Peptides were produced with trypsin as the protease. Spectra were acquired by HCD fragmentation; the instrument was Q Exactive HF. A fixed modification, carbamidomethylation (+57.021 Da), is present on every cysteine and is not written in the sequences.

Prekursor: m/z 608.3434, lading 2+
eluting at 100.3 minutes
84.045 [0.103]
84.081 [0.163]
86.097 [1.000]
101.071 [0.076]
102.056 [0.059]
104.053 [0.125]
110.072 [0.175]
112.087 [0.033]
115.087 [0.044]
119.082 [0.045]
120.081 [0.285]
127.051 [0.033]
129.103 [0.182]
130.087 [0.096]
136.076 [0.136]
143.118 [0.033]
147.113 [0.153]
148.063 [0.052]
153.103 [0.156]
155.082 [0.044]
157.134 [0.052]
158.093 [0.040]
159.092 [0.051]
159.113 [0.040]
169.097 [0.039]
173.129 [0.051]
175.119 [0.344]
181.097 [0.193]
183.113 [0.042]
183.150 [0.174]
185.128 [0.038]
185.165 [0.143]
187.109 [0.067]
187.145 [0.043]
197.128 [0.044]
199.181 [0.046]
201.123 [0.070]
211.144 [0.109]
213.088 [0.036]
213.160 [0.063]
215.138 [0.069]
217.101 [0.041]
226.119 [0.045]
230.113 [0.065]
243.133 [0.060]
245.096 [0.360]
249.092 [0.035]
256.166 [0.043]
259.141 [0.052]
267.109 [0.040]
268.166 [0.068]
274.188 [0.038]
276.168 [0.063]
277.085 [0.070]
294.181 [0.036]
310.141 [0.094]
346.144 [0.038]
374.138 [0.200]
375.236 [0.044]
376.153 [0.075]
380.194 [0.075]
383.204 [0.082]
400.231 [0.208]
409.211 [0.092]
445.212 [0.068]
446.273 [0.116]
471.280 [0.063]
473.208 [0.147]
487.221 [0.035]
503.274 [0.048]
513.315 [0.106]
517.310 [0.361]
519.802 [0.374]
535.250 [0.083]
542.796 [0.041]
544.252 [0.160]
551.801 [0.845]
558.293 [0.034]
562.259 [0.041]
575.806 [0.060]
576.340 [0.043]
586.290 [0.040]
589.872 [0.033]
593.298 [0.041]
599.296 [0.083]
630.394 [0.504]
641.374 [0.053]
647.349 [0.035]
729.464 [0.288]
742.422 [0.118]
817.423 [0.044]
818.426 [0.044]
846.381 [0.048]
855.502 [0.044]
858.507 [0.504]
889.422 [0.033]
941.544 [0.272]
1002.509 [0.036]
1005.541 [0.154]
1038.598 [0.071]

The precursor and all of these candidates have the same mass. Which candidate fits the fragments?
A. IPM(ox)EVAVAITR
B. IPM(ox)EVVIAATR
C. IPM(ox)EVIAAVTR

Answer: C
Totals of matched b and y ions: 11 for A, 11 for B and 14 for C.

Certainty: 0.99
Marked peaks:
* 84.05 = imm. E-H2O
* 86.10 = imm. L/I
* 102.06 = imm. E
* 104.05 = imm. M
* 112.09 = imm. R-NH3
* 157.13 = int IA-CO
* 158.09 = y1-NH3
* 173.13 = int VT-CO
* 175.12 = y1
* 183.11 = int VT-H2O
* 183.15 = a2
* 185.13 = int IA
* 185.17 = int VI-CO
* 201.12 = int VT
* 211.14 = b2
* 213.16 = int VI
* 217.10 = int PM(ox)-CO
* 245.10 = int PM(ox)
* 249.09 = int M(ox)E-CO
* 256.17 = int IAA
* 259.14 = y2-NH3
* 276.17 = y2
* 277.09 = int M(ox)E
* 294.18 = b3-CH4SO
* 374.14 = int PM(ox)E
* 375.24 = y3
* 376.15 = int M(ox)EV
* 446.27 = y4
* 473.21 = int PM(ox)EV
* 487.22 = b4
* 503.27 = y9(2+)
* 517.31 = y5
* 519.80 = y10-CH4SO(2+)
* 542.80 = y10-H2O(2+)
* 551.80 = y10(2+)
* 558.29 = a5
* 576.34 = p-CH4SO(2+)
* 586.29 = b5
* 630.39 = y6
* 729.46 = y7
* 858.51 = y8
* 941.54 = y9-CH4SO
* 1005.54 = y9
* 1038.60 = y10-CH4SO